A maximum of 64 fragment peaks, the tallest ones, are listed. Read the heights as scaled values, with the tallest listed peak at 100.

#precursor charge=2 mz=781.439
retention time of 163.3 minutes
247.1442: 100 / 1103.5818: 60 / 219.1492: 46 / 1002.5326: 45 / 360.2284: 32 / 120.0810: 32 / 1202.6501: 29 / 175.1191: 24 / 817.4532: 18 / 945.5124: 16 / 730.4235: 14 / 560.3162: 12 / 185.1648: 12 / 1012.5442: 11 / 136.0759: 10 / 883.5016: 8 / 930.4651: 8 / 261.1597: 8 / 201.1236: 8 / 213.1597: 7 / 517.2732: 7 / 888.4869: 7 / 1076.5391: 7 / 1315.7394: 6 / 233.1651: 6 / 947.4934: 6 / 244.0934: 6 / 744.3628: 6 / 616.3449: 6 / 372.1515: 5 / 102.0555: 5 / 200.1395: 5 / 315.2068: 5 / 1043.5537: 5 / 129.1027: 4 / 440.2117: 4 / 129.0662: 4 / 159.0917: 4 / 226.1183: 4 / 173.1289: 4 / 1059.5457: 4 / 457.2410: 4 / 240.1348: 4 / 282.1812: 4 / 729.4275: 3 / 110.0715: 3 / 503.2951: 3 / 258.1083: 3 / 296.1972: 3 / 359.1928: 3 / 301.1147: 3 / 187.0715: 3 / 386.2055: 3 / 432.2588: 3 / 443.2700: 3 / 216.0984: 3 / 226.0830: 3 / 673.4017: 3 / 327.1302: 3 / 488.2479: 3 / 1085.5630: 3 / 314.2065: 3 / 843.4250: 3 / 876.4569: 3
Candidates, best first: {"VFIVTGGASGLGAGTVR": "99%"}
Modified residues: none | Chemical formula: C69H116N20O21 | Calculated mass: 1560.8624 Da | Share of listed intensity explained: 75% | From protein: KR domain protein (L490_1800, A0ABR4RD11) | Location: 7-23
Marked peaks:
247.1442: 100 "b2" / 1103.5818: 60 "y13" / 219.1492: 46 "a2" / 1002.5326: 45 "y12" / 360.2284: 32 "b3" / 120.0810: 32 "imm. F" / 1202.6501: 29 "y14" / 175.1191: 24 "y1" / 817.4532: 18 "y9" / 945.5124: 16 "y11" / 730.4235: 14 "y8" / 560.3162: 12 "y6" / 185.1648: 12 "internal IV-CO" / 1012.5442: 11 "?" / 136.0759: 10 "?" / 883.5016: 8 "?" / 930.4651: 8 "?" / 261.1597: 8 "internal FI" / 201.1236: 8 "internal VT" / 213.1597: 7 "internal IV" / 517.2732: 7 "?" / 888.4869: 7 "y10" / 1076.5391: 7 "?" / 1315.7394: 6 "y15" / 233.1651: 6 "internal FI-CO" / 947.4934: 6 "?" / 244.0934: 6 "?" / 744.3628: 6 "?" / 616.3449: 6 "?" / 372.1515: 5 "?" / 102.0555: 5 "?" / 200.1395: 5 "?" / 315.2068: 5 "?" / 1043.5537: 5 "?" / 129.1027: 4 "?" / 440.2117: 4 "?" / 129.0662: 4 "internal GA" / 159.0917: 4 "?" / 226.1183: 4 "?" / 173.1289: 4 "internal VT-CO" / 1059.5457: 4 "?" / 457.2410: 4 "?" / 240.1348: 4 "?" / 282.1812: 4 "?" / 729.4275: 3 "?" / 110.0715: 3 "?" / 503.2951: 3 "y5" / 258.1083: 3 "?" / 296.1972: 3 "internal IVT-H2O" / 359.1928: 3 "?" / 301.1147: 3 "?" / 187.0715: 3 "?" / 386.2055: 3 "?" / 432.2588: 3 "y4" / 443.2700: 3 "?" / 216.0984: 3 "internal TGG" / 226.0830: 3 "?" / 673.4017: 3 "y7" / 327.1302: 3 "?" / 488.2479: 3 "?" / 1085.5630: 3 "y13-H2O" / 314.2065: 3 "internal IVT" / 843.4250: 3 "?" / 876.4569: 3 "?"

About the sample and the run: The sample is from Bordetella bronchiseptica. Sample conditions: material: cells; medium: Stainer-Scholte medium. The proteins underwent trypsin digestion. The spectra were recorded on Q Exactive.